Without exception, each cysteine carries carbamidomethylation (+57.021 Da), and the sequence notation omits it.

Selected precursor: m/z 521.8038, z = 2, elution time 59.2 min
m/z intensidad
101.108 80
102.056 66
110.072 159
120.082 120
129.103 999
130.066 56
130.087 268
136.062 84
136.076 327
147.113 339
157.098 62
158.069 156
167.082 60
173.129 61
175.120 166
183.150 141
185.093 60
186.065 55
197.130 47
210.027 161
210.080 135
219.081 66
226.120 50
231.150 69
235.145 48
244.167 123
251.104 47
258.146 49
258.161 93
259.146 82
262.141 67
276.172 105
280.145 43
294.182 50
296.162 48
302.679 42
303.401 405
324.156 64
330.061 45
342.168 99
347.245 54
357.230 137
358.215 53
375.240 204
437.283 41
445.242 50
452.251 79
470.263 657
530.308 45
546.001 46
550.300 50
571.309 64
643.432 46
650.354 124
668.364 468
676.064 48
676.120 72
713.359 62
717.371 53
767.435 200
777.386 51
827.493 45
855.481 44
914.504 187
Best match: KFVPTPPEK
Probability correct: 99%
PTMs: none | Monoisotopic mass: 1041.5859 Da | Matched intensity: 54% | Order taken from the database: P6-E8
What each peak is: 147.11 = y1, 470.26 = y4, 571.31 = y5, 668.36 = y6, 914.50 = y8, 276.17 = b2, 375.24 = b3, 129.10 = y1-H2O, 130.09 = y1-NH3, 258.15 = y2-H2O, 452.25 = y4-H2O, 650.35 = y6-H2O, 258.16 = b2-H2O, 259.15 = b2-NH3, 357.23 = b3-H2O, 358.22 = b3-NH3, 101.11 = a1, 347.25 = a3, 197.13 = int. VP, 296.16 = int. PTP, 324.16 = int. PPE, 102.06 = Imm-E, 120.08 = Imm-F

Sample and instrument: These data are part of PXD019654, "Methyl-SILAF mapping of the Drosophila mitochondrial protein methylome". organism=Drosophila melanogaster. Proteins were cut into peptides with trypsin. Fragmentation | HCD.